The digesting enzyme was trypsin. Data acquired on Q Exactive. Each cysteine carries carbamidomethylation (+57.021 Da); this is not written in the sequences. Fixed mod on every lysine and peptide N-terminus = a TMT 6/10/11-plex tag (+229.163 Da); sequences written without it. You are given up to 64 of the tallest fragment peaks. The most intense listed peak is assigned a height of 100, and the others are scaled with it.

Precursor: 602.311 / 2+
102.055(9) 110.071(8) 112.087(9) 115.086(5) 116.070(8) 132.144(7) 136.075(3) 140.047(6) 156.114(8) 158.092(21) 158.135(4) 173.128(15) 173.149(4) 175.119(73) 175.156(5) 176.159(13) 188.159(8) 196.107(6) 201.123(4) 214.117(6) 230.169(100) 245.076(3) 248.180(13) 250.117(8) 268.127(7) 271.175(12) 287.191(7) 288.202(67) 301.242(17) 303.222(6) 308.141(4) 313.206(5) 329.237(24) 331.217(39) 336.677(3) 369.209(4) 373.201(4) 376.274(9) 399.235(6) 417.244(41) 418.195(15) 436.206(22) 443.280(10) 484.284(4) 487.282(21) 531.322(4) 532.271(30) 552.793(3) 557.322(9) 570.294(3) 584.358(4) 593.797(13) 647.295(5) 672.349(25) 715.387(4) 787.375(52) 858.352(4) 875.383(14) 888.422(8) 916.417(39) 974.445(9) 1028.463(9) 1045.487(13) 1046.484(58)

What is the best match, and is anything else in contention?
VNNDDELR
Chance of being right: 0.99

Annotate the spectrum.
230.17 intact tag
175.12 y1
288.20 y2
787.38 b5
417.24 y3
916.42 b6
532.27 y4
672.35 b4
329.24 b1
158.09 y1-NH3
301.24 a1
875.38 y7
593.80 prec-NH3^2
271.18 y2-NH3
443.28 b2
112.09 R-NH3 immonium
102.06 E immonium
557.32 b3
888.42 a6
399.24 y3-H2O
647.30 y5
858.35 y7-NH3
245.08 int. DE

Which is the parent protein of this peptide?
Cullin-associated NEDD8-dissociated protein 1 (NEMVEDRAFT_v1g128552, A7SR99), residues 269 to 276.

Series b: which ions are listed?
b1, b2, b3, b4, b5 and b6.

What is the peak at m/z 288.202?
What appears at m/z 288.202 is y2, namely the last 2 residues (LR), charge 1+.